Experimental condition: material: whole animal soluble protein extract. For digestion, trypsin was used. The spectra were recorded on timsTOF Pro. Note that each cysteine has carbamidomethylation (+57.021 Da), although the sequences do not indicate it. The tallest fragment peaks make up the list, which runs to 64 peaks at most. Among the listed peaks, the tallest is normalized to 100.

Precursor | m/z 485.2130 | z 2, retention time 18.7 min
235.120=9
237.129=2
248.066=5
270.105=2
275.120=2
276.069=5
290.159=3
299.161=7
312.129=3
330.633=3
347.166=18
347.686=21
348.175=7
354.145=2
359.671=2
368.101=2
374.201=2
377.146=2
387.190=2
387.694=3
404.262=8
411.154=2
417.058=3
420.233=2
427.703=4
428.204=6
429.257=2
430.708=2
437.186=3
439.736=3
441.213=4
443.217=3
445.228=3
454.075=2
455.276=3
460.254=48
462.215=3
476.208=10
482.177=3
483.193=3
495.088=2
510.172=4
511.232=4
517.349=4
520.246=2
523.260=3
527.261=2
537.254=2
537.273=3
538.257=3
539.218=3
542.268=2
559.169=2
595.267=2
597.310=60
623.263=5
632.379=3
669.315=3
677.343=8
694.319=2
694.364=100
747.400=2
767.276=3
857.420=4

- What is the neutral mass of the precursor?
  968.411 Da, from (m/z − 1.00728) × 2.

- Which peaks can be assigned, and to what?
  235.120	int. PH
248.066	a2
276.069	b2
290.159	y5-H2O^2
299.161	y5^2
312.129	b5^2
347.166	y3
347.686	y6^2
427.703	y7^2
443.217	y4-NH3
460.254	y4
476.208	precursor-H2O^2
510.172	b4
595.267	a5
597.310	y5
623.263	b5
677.343	y6-NH3
694.364	y6

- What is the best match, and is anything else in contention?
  {"DCPHLGDR": 0.98}

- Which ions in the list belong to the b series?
  b2, b4 and b5.

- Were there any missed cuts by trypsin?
  It has none.

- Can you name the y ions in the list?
  y3, y4, y5, y6 and y7.

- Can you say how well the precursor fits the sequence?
  Using the theoretical m/z of 485.2140, one obtains an error of -2.0 ppm.